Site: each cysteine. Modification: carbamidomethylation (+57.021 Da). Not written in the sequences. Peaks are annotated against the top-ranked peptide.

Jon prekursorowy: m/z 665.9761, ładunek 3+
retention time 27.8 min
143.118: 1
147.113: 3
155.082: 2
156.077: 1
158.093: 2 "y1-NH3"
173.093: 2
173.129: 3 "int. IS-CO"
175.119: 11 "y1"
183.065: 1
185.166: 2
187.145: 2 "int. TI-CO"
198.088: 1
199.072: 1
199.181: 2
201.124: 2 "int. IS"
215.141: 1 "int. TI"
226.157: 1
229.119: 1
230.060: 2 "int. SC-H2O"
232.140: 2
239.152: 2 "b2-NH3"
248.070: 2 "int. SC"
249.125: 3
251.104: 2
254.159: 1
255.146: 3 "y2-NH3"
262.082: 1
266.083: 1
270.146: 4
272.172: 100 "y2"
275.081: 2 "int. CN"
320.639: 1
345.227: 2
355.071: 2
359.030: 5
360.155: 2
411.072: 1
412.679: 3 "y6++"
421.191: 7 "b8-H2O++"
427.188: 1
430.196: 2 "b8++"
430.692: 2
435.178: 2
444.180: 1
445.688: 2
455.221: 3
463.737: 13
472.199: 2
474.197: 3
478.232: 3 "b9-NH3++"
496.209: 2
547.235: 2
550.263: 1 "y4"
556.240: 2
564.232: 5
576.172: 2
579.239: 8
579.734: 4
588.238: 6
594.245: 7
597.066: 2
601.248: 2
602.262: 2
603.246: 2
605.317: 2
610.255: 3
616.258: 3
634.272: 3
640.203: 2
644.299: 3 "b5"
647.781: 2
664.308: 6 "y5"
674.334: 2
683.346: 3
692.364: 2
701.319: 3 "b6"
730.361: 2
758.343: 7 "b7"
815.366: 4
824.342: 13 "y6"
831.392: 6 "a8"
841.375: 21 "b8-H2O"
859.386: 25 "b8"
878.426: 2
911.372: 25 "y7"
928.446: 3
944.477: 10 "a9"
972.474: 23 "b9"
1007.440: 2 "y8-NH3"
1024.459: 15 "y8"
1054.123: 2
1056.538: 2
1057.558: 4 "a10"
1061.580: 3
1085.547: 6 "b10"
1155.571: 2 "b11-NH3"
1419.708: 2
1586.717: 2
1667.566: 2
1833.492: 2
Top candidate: VRCNNGGTIISCNYDPR - secure, 99%
Elemental formula: C80H130N28O28S2
Share of listed intensity explained: 66%
Backbone bonds with an ion: 11 of 16

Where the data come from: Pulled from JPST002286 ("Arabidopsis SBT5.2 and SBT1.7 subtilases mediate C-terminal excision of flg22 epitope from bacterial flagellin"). Conditions of this sample: organism: Arabidopsis thaliana; strain: Columbia; material: submerged culture medium; genotype: wild type; medium: B5 liquid medium with 1% sucrose; extract: Lys-C/trypsin digest. The digestion used trypsin. Fragmentation: HCD; instrument: Q Exactive.